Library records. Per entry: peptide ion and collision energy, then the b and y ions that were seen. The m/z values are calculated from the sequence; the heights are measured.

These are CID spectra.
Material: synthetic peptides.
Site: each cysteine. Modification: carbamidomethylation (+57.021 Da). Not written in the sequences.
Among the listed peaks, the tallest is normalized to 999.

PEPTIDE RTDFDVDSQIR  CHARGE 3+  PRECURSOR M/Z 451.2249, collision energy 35
129.582 15 b2++
175.119 139 y1
187.095 20 b3++
208.634 7 y3++
252.150 65 y4++
258.156 7 b2
288.203 211 y2
309.664 256 y5++
318.143 153 b5++
359.198 260 y6++
367.677 838 b6++
373.183 52 b3
416.262 244 y3
425.190 216 b7++
468.707 159 b8++
490.246 9 y8++
503.294 280 y4
520.251 117 b4
532.736 210 b9++
589.278 192 b10++
598.283 15 y10++
618.321 806 y5
635.278 999 b5
717.389 42 y6
734.347 216 b6
832.416 10 y7
849.374 46 b7
936.406 6 b8
979.484 1 y8
1064.464 4 b9

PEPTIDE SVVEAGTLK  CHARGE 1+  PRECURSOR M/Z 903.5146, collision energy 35
260.197 20 y2
286.176 33 b3
361.245 160 y3
415.219 80 b4
418.266 376 y4
486.256 111 b5
489.303 999 y5
543.277 78 b6
618.346 545 y6
644.325 198 b7
717.414 410 y7
757.409 162 b8
816.483 20 y8

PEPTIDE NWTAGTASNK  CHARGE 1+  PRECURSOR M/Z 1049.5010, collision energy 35
301.130 28 b2
348.188 156 y3
402.177 92 b3
419.225 395 y4
473.214 42 b4
520.273 374 y5
530.236 44 b5
577.294 965 y6
631.283 502 b6
648.331 999 y7
702.321 213 b7
749.379 995 y8
789.353 110 b8
903.396 120 b9
935.458 300 y9

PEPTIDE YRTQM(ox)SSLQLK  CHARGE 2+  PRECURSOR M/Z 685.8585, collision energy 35
260.197 259 y2
320.172 100 b2
338.205 18 y6++
348.660 2 b5++
388.255 79 y3
392.176 21 b6++
421.219 27 b3
435.692 54 b7++
475.752 10 y8++
492.234 88 b8++
501.340 87 y4
526.276 26 y9++
549.278 69 b4
556.264 521 b9++
588.372 134 y5
604.327 161 y10++
612.806 193 b10++
675.404 93 y6
696.313 122 b5
783.345 73 b6
822.439 36 y7
870.377 234 b7
950.498 31 y8
983.461 462 b8
1051.545 134 y9
1111.520 999 b9
1207.646 44 y10
1224.604 781 b10

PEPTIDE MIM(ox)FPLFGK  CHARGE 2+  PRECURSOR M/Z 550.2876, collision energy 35
204.134 64 y2
245.132 217 b2
281.173 4 y5++
351.203 99 y3
392.167 337 b3
428.225 250 y7++
464.287 17 y4
484.767 251 y8++
539.236 81 b4
561.340 270 y5
636.288 8 b5
708.408 630 y6
749.372 49 b6
855.443 999 y7
896.441 112 b7
953.462 18 b8
968.527 58 y8

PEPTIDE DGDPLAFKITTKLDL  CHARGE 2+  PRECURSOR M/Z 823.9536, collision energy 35
247.129 2 y2
288.083 7 b3
360.213 11 y3
385.135 13 b4
402.247 3 y7++
466.295 3 y8++
479.256 3 b9++
488.308 33 y4
498.219 37 b5
569.257 99 b6
575.348 17 y10++
580.303 4 b11++
589.356 43 y5
631.890 6 y11++
644.351 33 b12++
680.416 999 y12++
690.403 77 y6
700.893 240 b13++
716.325 110 b7
737.929 29 y13++
758.406 572 b14++
766.440 266 y14++
803.487 63 y7
844.420 9 b8
931.582 89 y8
957.504 63 b9
1058.552 59 b10
1078.651 113 y9
1149.688 69 y10
1159.599 37 b11
1262.772 11 y11
1287.694 57 b12
1359.825 16 y12
1400.778 2 b13
1474.852 1 y13
1515.805 2 b14

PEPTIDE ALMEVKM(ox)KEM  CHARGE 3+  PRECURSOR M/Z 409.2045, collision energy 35
150.058 2 y1
185.128 65 b2
204.102 1 y3++
279.101 2 y2
316.169 3 b3
336.691 2 b6++
341.667 2 y5++
391.201 36 y6++
407.196 1 y3
445.212 5 b4
455.722 31 y7++
474.256 1 b8++
521.242 999 y8++
538.778 5 b9++
544.280 1 b5
554.231 4 y4
577.785 31 y9++
672.375 1 b6
682.326 1 y5
781.395 2 y6
910.437 1 y7

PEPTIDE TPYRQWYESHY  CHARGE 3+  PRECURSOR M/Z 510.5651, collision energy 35
182.081 419 y1
199.108 121 b2
268.111 16 y4++
319.140 62 y2
323.669 34 b5++
349.643 65 y5++
362.171 27 b3
406.172 291 y3
416.709 421 b6++
442.682 58 y6++
498.240 372 b7++
518.272 39 b4
535.215 358 y4
562.762 124 b8++
584.762 178 y8++
606.278 26 b9++
646.331 105 b5
666.294 999 y9++
674.807 166 b10++
698.278 290 y5
714.820 826 y10++
832.410 48 b6
884.357 49 y6
995.473 6 b7
1012.416 7 y7
1211.548 10 b9

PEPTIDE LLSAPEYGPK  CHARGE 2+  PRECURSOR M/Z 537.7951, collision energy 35
227.175 212 b2
244.166 4 y2
297.150 1 y5++
301.187 7 y3
314.207 30 b3
345.676 23 y6++
381.195 1 y7++
385.245 57 b4
424.711 24 y8++
464.250 12 y4
481.253 19 y9++
482.297 1 b5
593.293 4 y5
611.340 4 b6
690.346 330 y6
761.383 75 y7
774.403 4 b7
831.425 6 b8
848.415 999 y8
928.477 1 b9
961.499 13 y9

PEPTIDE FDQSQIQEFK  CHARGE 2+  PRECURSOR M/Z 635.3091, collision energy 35
263.103 131 b2
294.181 297 y2
332.687 2 y5++
391.161 178 b3
396.716 5 y6++
423.224 413 y3
440.232 62 y7++
478.193 116 b4
504.261 559 y8++
551.282 810 y4
561.775 123 y9++
606.252 431 b5
664.366 715 y5
719.336 308 b6
792.425 355 y6
847.394 240 b7
879.457 999 y7
976.437 240 b8
1007.516 264 y8
1122.543 72 y9
1123.505 215 b9